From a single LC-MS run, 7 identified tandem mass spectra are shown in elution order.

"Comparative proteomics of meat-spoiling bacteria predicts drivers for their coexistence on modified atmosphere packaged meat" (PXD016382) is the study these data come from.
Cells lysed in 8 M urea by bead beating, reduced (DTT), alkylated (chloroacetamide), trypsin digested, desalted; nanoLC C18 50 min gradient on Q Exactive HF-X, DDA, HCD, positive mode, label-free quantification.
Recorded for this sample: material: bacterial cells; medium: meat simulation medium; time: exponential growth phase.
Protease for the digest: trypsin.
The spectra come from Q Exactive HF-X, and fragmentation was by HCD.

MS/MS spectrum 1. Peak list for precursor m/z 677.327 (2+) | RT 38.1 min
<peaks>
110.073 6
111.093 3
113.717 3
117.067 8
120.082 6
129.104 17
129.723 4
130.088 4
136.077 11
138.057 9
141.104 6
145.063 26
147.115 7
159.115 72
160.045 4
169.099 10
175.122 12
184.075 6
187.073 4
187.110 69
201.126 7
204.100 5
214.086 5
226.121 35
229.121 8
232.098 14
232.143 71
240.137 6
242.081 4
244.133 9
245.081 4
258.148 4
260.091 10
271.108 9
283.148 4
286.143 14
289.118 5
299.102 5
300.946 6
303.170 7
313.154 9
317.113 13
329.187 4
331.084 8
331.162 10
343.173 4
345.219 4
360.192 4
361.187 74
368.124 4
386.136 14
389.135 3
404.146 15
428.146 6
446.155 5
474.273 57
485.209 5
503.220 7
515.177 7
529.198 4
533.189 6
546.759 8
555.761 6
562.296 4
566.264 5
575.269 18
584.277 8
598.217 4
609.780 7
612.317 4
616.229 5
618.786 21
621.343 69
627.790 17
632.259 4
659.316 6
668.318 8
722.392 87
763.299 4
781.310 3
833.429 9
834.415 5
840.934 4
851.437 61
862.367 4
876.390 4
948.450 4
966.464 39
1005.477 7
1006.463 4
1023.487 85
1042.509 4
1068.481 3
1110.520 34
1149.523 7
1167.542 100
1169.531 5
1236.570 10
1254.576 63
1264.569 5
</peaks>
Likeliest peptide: VSGSGDETFIEGR
Estimated confidence: 99%
Competing matches: -
Molecular formula: C56H88N16O23
Explained intensity: 81%
Peak annotations: 117.067 [int. SG-CO]; 120.082 [imm. F]; 145.063 [int. SG]; 159.115 [a2]; 169.099 [b2-H2O]; 175.122 [y1]; 187.073 [int. EG]; 187.110 [b2]; 214.086 [int. SGS-H2O]; 226.121 [b3-H2O]; 232.098 [int. SGS]; 232.143 [y2]; 242.081 [int. SGD-H2O]; 244.133 [b3]; 245.081 [int. DE]; 260.091 [int. SGD]; 289.118 [int. SGSG]; 303.170 [a4]; 313.154 [b4-H2O]; 317.113 [int. GSGD]; 331.162 [b4]; 343.173 [y3-H2O]; 361.187 [y3]; 389.135 [int. SGDE]; 474.273 [y4]; 485.209 [b6-H2O]; 503.220 [b6]; 546.759 [y10-H2O²⁺]; 555.761 [y10²⁺]; 575.269 [y11-H2O²⁺]; 584.277 [y11²⁺]; 618.786 [y12-H2O²⁺]; 621.343 [y5]; 627.790 [y12²⁺]; 632.259 [b7]; 668.318 [parent-H2O²⁺]; 722.392 [y6]; 833.429 [y7-H2O]; 834.415 [y7-NH3]; 851.437 [y7]; 862.367 [b9-H2O]; 948.450 [y8-H2O]; 966.464 [y8]; 1005.477 [y9-H2O]; 1006.463 [y9-NH3]; 1023.487 [y9]; 1110.520 [y10]; 1149.523 [y11-H2O]; 1167.542 [y11]; 1236.570 [y12-H2O]; 1254.576 [y12]

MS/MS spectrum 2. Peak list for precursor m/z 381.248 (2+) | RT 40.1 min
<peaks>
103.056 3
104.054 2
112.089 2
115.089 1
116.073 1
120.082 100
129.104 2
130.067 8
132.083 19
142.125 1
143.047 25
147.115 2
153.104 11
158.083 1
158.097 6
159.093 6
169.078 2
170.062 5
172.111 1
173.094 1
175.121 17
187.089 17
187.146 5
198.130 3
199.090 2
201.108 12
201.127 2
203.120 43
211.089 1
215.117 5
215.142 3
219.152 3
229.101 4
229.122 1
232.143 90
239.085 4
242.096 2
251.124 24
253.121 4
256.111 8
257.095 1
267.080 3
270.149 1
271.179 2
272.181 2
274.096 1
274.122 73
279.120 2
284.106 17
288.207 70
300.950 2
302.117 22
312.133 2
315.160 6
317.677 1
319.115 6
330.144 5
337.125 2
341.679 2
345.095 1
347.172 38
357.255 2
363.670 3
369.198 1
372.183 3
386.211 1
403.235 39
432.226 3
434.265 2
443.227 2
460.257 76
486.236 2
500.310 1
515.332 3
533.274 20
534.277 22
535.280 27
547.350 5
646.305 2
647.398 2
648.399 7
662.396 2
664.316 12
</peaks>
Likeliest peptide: ITLSSIK
Estimated confidence: 90%
Competing matches: -
Molecular formula: C34H64N8O11
Explained intensity: 3%
Peak annotations: 129.104 [y1-H2O]; 147.115 [y1]; 187.146 [a2]; 215.142 [b2]; 434.265 [y4]; 547.350 [y5]; 648.399 [y6]

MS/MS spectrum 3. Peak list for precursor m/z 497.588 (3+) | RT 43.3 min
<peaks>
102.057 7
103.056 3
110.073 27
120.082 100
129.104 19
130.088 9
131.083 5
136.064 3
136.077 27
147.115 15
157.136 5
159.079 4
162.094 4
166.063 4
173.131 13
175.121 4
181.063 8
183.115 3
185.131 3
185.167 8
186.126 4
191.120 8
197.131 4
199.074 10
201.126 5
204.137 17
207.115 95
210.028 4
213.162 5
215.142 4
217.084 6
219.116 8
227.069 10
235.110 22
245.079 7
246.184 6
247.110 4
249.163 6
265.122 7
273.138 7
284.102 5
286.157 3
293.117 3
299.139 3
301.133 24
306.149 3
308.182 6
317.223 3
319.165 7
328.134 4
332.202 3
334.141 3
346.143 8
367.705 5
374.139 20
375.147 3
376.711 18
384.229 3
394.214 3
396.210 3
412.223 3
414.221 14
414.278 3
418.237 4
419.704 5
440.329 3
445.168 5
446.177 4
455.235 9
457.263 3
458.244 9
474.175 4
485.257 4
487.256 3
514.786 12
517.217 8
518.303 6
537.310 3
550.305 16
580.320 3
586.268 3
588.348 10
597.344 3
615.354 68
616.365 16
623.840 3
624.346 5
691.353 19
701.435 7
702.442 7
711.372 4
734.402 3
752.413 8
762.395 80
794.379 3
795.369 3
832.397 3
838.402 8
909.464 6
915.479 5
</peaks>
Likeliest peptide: EDFALYHPGGSIGK
Estimated confidence: 99%
Competing matches: -
Molecular formula: C68H99N17O21
Explained intensity: 53%
Source protein: KpsF/GutQ family sugar-phosphate isomerase (KII88_06150, A0AB35G057)
Taxon: Leuconostoc gelidum
Peak annotations: 102.057 [a1]; 110.073 [imm. H]; 120.082 [imm. F]; 129.104 [y1-H2O]; 130.088 [y1-NH3]; 136.077 [imm. Y]; 147.115 [y1]; 157.136 [int. AL-CO]; 173.131 [int. SI-CO]; 183.115 [int. SI-H2O]; 185.131 [int. AL]; 186.126 [y2-H2O]; 191.120 [int. FA-CO]; 201.126 [int. SI]; 204.137 [y2]; 217.084 [a2]; 219.116 [int. FA]; 227.069 [b2-H2O]; 245.079 [b2]; 273.138 [int. YH-CO]; 299.139 [int. PGGS]; 301.133 [int. YH]; 308.182 [y7²⁺]; 317.223 [y3]; 332.202 [int. FAL]; 334.141 [int. DFA]; 367.705 [y8-H2O²⁺]; 374.139 [b3-H2O]; 376.711 [y8²⁺]; 412.223 [int. PGGSI]; 414.221 [int. LYH]; 458.244 [y9²⁺]; 485.257 [int. ALYH]; 514.786 [y10²⁺]; 518.303 [y6]; 550.305 [y11²⁺]; 597.344 [y7-H2O]; 615.354 [y7]; 623.840 [y12²⁺]; 734.402 [y8-H2O]; 752.413 [y8]; 915.479 [y9]

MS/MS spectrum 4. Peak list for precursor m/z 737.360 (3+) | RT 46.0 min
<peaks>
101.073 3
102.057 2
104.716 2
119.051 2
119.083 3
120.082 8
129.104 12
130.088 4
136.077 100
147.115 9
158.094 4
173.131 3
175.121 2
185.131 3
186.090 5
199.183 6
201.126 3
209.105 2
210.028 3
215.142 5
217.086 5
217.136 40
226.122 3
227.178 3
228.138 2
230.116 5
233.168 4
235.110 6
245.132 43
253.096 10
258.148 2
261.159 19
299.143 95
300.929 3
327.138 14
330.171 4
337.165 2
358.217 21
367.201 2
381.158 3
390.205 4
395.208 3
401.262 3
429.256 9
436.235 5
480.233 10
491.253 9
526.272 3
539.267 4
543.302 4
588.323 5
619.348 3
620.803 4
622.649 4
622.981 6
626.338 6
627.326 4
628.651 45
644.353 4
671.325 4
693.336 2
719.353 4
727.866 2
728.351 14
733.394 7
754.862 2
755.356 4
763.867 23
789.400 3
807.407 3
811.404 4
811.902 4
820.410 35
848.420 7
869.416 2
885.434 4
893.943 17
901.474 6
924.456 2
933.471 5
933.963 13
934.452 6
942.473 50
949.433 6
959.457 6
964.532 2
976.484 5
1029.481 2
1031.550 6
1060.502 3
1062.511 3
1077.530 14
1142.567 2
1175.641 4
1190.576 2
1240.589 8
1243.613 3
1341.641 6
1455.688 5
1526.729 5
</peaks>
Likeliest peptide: YYPFLANTYTQDNKTENK
Estimated confidence: 99%
Competing matches: -
Molecular formula: C100H144N24O33
Explained intensity: 80%
Source protein: CRISPR-associated endonuclease Cas9 (cas9, A0A9Q3SXR2)
Taxon: Leuconostoc gasicomitatum
Peak annotations: 101.073 [imm. Q]; 102.057 [imm. E]; 120.082 [imm. F]; 129.104 [y1-H2O]; 130.088 [y1-NH3]; 136.077 [imm. Y]; 147.115 [y1]; 158.094 [int. AN-CO]; 185.131 [int. LA]; 186.090 [int. AN]; 217.136 [int. PF-CO]; 230.116 [int. TQ]; 245.132 [int. PF]; 261.159 [y2]; 299.143 [a2]; 327.138 [b2]; 358.217 [int. PFL]; 367.201 [y6²⁺]; 390.205 [y3]; 429.256 [int. PFLA]; 480.233 [y8-NH3²⁺]; 491.253 [y4]; 539.267 [y9²⁺]; 543.302 [int. PFLAN]; 619.348 [y5]; 620.803 [y10²⁺]; 628.651 [y16³⁺]; 644.353 [int. PFLANT]; 671.325 [y11²⁺]; 728.351 [y12²⁺]; 733.394 [y6]; 754.862 [y13-H2O²⁺]; 755.356 [y13-NH3²⁺]; 763.867 [y13²⁺]; 811.404 [y14-H2O²⁺]; 811.902 [y14-NH3²⁺]; 820.410 [y14²⁺]; 848.420 [y7]; 885.434 [y15-NH3²⁺]; 893.943 [y15²⁺]; 933.471 [y16-H2O²⁺]; 933.963 [y16-NH3²⁺]; 942.473 [y16²⁺]; 959.457 [y8-NH3]; 976.484 [y8]; 1060.502 [y9-NH3]; 1077.530 [y9]; 1240.589 [y10]; 1341.641 [y11]; 1455.688 [y12]; 1526.729 [y13]

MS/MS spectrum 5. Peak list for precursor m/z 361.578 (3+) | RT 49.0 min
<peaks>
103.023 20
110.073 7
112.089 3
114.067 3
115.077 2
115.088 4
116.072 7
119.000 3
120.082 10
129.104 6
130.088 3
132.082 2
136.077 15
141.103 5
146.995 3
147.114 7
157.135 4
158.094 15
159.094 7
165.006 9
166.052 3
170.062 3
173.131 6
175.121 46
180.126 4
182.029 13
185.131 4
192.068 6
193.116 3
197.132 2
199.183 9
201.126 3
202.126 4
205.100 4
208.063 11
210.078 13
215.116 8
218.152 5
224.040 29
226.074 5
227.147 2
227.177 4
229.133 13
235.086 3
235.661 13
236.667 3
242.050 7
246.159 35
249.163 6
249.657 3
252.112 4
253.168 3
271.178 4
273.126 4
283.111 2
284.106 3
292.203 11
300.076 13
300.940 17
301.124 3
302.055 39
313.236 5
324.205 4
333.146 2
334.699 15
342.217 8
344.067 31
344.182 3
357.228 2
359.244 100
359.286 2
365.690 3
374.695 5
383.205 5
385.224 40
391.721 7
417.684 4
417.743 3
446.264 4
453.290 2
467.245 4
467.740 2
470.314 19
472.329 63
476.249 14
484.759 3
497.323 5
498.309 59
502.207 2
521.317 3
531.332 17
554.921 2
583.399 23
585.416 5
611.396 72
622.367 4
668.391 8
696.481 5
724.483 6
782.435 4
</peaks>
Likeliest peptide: LRDILILAR
Estimated confidence: 99%
Competing matches: -
Molecular formula: C49H91N15O12
Explained intensity: 51%
Peak annotations: 112.089 [imm. R-NH3]; 157.135 [int. LA-CO]; 158.094 [y1-NH3]; 175.121 [y1]; 180.126 [y3²⁺]; 185.131 [int. LA]; 193.116 [b3²⁺]; 199.183 [int. IL-CO]; 227.177 [int. IL]; 229.133 [y2-NH3]; 236.667 [y4²⁺]; 246.159 [y2]; 249.657 [b4²⁺]; 253.168 [b2-NH3]; 342.217 [y3-NH3]; 357.228 [a3]; 359.244 [y3]; 385.224 [b3]; 470.314 [a4]; 472.329 [y4]; 498.309 [b4]; 583.399 [a5]; 585.416 [y5]; 611.396 [b5]; 696.481 [a6]; 724.483 [b6]

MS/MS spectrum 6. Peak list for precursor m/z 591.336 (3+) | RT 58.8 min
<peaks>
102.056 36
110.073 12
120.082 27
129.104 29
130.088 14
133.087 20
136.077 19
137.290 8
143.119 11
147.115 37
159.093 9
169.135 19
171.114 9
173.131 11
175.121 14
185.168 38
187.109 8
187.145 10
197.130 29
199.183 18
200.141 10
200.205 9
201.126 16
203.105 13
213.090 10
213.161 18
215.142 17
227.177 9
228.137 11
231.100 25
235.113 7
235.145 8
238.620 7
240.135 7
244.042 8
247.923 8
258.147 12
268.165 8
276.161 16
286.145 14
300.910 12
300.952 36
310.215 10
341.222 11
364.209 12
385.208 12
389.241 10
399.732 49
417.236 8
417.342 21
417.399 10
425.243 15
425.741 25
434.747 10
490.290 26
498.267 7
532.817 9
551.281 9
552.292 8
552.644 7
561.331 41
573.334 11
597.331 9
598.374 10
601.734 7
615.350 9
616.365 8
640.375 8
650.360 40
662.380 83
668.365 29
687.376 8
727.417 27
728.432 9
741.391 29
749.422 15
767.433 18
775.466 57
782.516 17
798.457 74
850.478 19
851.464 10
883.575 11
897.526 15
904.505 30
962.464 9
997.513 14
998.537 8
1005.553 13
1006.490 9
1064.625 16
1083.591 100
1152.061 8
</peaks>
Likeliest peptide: VPVIDGSVTELTATLEK
Estimated confidence: 99%
Competing matches: -
Molecular formula: C78H134N18O28
Explained intensity: 37%
Peak annotations: 102.056 [imm. E]; 129.104 [y1-H2O]; 130.088 [y1-NH3]; 147.115 [y1]; 169.135 [a2]; 197.130 [b2]; 258.147 [y2-H2O]; 276.161 [y2]; 310.215 [int. PVI]; 385.208 [int. VIDG]; 389.241 [y3]; 425.243 [int. PVID]; 490.290 [y4]; 561.331 [y5]; 640.375 [a7]; 650.360 [b7-H2O]; 662.380 [y6]; 668.365 [b7]; 749.422 [b8-H2O]; 767.433 [b8]; 775.466 [y7]; 850.478 [b9-H2O]; 904.505 [y8]; 997.513 [b10]; 1005.553 [y9]

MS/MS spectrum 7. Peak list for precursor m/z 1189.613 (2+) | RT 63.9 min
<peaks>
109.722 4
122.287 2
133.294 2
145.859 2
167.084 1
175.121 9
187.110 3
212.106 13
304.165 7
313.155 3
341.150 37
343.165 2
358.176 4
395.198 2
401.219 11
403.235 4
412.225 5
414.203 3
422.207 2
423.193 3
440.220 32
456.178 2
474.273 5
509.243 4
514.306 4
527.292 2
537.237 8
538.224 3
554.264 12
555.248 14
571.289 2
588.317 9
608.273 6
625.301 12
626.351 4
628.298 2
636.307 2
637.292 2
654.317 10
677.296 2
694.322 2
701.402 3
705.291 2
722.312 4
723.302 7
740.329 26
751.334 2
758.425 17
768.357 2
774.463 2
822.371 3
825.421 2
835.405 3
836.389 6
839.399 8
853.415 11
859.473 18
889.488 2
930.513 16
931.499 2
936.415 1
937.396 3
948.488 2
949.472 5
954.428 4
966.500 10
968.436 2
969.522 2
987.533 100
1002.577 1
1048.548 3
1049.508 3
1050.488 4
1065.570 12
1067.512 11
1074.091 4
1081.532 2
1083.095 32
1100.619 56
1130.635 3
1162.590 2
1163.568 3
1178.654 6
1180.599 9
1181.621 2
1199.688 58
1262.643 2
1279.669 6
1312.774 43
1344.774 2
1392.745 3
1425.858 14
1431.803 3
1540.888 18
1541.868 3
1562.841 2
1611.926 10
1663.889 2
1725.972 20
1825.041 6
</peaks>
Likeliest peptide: TALGNEETMSTIQLDFLLPER
Estimated confidence: 90%
Competing matches: -
Molecular formula: C103H168N26O36S
Explained intensity: 10%
Peak annotations: 175.121 [y1]; 304.165 [y2]; 401.219 [y3]; 440.220 [b5-NH3]; 514.306 [y4]; 774.463 [y6]; 889.488 [y7]; 1002.577 [y8]; 1130.635 [y9]; 1180.599 [parent-H2O²⁺]; 1344.774 [y11]; 1431.803 [y12]; 1562.841 [y13]; 1663.889 [y14]
Likely co-fragmented peptide: DVPNEVNADIIVIGATGLNAVER/2 at m/z 1190.14, with 403.235 [y3]; 474.273 [y4]; 555.248 [b5]; 588.317 [y5]; 654.317 [b6]; 701.402 [y6]; 758.425 [y7]; 768.357 [b7]; 839.399 [b8]; 859.473 [y8]; 930.513 [y9]; 954.428 [b9]; 987.533 [y10]; 1067.512 [b10]; 1100.619 [y11]; 1199.688 [y12]; 1279.669 [b12]; 1312.774 [y13]; 1425.858 [y14]; 1540.888 [y15]; 1611.926 [y16]; 1725.972 [y17]; 1825.041 [y18]